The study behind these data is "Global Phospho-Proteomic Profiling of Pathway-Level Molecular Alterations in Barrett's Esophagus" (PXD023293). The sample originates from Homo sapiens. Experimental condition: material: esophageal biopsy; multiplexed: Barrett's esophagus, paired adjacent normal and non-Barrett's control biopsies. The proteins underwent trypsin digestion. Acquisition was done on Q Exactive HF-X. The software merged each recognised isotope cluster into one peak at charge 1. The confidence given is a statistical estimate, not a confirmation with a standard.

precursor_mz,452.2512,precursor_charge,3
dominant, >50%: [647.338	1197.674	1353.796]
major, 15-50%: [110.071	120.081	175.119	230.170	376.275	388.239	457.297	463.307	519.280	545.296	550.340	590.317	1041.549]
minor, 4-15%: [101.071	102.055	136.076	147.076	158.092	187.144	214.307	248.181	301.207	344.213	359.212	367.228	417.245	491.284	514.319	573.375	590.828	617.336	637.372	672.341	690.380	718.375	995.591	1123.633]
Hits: {"(tmt)-ASMAGASSSK(tmt)": 0.99}
Modifications: a TMT 6/10/11-plex tag on the N-terminus and a TMT 6/10/11-plex tag on K10 | Molecular formula: C50[13C]8H101N13[15N]2O19S | Calculated monoisotopic mass: 1353.7328 Da | Precursor error: -0.8 ppm | Matched intensity: 41% | Cleavages seen: 9 of 9 | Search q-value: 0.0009 | Protein match: Treacle protein (TCOF1, Q13428) | Residues the ladder does not order: none
Peak assignments:
230.170 → intact tag
301.207 → b1
376.275 → y1
388.239 → b2
463.307 → y2
491.284 → a3
519.280 → b3
550.340 → y3
590.317 → b4
637.372 → y4
647.338 → b5
690.380 → a6
718.375 → b6